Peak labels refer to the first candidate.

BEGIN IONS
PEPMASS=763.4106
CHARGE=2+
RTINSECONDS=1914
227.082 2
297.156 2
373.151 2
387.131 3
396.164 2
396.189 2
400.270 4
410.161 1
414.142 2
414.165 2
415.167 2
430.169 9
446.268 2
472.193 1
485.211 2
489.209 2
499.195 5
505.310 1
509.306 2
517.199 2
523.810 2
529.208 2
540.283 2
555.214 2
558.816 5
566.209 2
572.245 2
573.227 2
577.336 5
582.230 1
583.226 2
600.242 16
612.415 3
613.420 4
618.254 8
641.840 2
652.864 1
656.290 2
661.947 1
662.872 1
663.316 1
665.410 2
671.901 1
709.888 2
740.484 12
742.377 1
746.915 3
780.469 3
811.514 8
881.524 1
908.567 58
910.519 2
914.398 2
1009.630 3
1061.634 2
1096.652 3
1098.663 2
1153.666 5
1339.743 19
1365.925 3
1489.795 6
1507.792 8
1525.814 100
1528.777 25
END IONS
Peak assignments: int. PAGA (297.156); b3 (373.151); y3 (400.270); b4 (430.169); y9-NH3^2 (446.268); a5 (489.209); b5-H2O (499.195); y10^2 (505.310); int. PAGALV (509.306); b5 (517.199); y12^2 (577.336); b6-H2O (600.242); y5 (612.415); b6 (618.254); b13^2 (641.840); y7 (740.484); y8 (811.514); y9 (908.567); b10 (914.398); y10 (1009.630); y11 (1096.652); y12 (1153.666); y13 (1339.743); prec (1525.814)
Proposed sequence: ADWGSTPAGALVRPK (prob. 99%)
Formula: C68H108N20O20 | Precursor error: +1.2 ppm | Matched intensity: 71% | Stretches of unproven order: A1-D2, G9-A10, L11-V12, P14-K15

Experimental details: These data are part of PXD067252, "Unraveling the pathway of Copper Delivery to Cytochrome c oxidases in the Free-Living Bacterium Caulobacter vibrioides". This one is from Caulobacter vibrioides NA1000. Conditions of this sample: strain: NA1000; material: whole cells. Cleaved with trypsin. Acquisition instrument: timsTOF Pro.